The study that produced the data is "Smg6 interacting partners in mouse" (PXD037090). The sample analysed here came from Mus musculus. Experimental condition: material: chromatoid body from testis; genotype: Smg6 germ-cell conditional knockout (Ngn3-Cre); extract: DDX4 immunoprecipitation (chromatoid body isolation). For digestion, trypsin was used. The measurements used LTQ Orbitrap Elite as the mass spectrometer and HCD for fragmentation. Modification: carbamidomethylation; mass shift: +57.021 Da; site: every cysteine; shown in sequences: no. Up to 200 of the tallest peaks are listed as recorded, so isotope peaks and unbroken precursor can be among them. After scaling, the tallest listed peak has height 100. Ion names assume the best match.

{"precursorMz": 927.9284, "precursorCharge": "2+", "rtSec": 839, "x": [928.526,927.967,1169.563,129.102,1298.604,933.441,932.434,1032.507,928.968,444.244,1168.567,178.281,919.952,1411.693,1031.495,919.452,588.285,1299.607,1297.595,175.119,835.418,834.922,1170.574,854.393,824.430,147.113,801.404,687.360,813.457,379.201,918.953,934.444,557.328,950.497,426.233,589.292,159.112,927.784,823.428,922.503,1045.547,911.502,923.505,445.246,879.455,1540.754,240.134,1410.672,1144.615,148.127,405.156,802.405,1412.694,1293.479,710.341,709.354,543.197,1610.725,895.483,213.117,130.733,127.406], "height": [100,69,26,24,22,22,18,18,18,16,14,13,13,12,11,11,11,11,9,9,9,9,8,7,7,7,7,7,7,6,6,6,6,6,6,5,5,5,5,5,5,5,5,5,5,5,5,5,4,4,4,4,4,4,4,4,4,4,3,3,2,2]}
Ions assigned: 147.113 -> y1 +K, 379.201 -> y3 +TM, 709.354 -> y6 +TTQ, 879.455 -> y8 +GL, 950.497 -> y9 +A, 1610.725 -> y15, 854.393 -> y16++ +P, 405.156 -> b3 +FPC, 129.102 -> y1-H2O
Interpretation: FPCNGNSQAGLTTQTMK
Match confidence: strong
Mods: only the fixed ones
Theoretical neutral mass: 1853.8400 Da
Precursor error: +1.2 ppm
Explained intensity: 10%
Residues the ladder does not order: N4-Q8, G10-L11, T12-Q14, T15-M16
Further peaks fit a co-eluting peptide: SVKEIEHVMNVGNQNR/2 at m/z 927.47, with 175.119 -> y1, 444.244 -> b4, 557.328 -> b5, 588.285 -> y5, 823.428 -> b7, 922.503 -> b8, 932.434 -> y8, 1168.567 -> y10